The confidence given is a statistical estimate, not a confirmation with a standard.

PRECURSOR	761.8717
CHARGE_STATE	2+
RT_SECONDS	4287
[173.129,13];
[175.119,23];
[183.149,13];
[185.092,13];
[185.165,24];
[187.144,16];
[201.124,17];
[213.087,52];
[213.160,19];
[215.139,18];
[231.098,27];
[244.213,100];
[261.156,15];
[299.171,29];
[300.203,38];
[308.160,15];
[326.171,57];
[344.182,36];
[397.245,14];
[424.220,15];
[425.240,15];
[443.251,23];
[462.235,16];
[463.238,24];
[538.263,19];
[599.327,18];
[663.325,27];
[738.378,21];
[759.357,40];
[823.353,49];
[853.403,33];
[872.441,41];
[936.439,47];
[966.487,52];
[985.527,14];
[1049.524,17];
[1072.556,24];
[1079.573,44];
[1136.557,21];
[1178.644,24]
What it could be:
1. GDLTSLLC[+57.0215]GVM[+15.9949]ANR: 90%
Formula: C61H107N19O22S2 | Calculated mass: 1521.7279 Da | Error: +0.6 ppm | Explained intensity: 29% | Backbone bonds with an ion: 6 of 13 | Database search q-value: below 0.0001 | Source protein: Uncharacterized protein (EHI_188820, C4M2U9) | Protein's organism: Entamoeba histolytica | Order taken from the database: G1-T4, G9-N13
Annotated peaks:
823.35 y7
936.44 y8
872.44 y8-CH4SO
759.36 y7-CH4SO
663.33 y6
1072.56 y10-CH4SO
175.12 y1
1136.56 y10
599.33 y6-CH4SO
1049.52 y9
985.53 y9-CH4SO
Probable co-eluting peptide: ETIVILDSLNYNK (2+), giving b2 231.10, y2 261.16, b3 344.18, y3 424.22, b4 443.25, y4 538.26, y6 738.38, y7 853.40, y8 966.49, y9 1079.57, y10 1178.64

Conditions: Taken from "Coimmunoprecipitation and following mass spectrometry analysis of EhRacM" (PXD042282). Material from Entamoeba histolytica HM-1:IMSS was analysed. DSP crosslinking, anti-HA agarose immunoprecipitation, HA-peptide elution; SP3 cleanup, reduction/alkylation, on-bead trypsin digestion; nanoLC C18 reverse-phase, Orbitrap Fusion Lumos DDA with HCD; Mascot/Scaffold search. Sample details: strain: HM-1:IMSS; material: trophozoites; genotype: empty vector (pEhEx-HA mock); treatment: DSP crosslinking; medium: BIS medium; extract: anti-HA co-immunoprecipitation eluate. Enzyme used for proteolysis: trypsin. Data were collected on Orbitrap Fusion Lumos.